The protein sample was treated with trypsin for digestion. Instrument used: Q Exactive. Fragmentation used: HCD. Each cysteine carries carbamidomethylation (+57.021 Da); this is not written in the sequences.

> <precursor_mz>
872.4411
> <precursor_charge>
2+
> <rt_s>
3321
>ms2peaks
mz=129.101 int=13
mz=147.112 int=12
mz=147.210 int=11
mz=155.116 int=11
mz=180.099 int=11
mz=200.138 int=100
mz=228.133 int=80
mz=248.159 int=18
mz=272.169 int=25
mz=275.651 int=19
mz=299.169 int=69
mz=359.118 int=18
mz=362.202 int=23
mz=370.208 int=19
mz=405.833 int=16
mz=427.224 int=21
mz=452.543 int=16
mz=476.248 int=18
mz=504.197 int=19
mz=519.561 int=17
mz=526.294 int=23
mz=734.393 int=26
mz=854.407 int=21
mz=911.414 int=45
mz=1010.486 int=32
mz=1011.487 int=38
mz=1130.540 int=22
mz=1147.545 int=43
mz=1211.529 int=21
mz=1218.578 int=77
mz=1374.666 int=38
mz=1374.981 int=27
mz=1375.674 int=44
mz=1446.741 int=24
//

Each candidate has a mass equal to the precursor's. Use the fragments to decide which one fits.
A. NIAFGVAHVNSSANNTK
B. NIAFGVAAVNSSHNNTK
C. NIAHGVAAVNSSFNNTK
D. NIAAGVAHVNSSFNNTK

Option D, NIAAGVAHVNSSFNNTK.

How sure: confident, 99%
Fragment annotation: a2 (200.138), b2 (228.133), y11 (1218.578), b3 (299.169), y8 (911.414), y13 M+1 (1375.674), y10 (1147.545), y13 (1374.666), y9 M+1 (1011.487), y9 (1010.486), b8 (734.393), b6 (526.294), y3 (362.202), b5 (427.224), b4 (370.208), y2 (248.159), y4 (476.248), y1-H2O (129.101), y1 (147.112)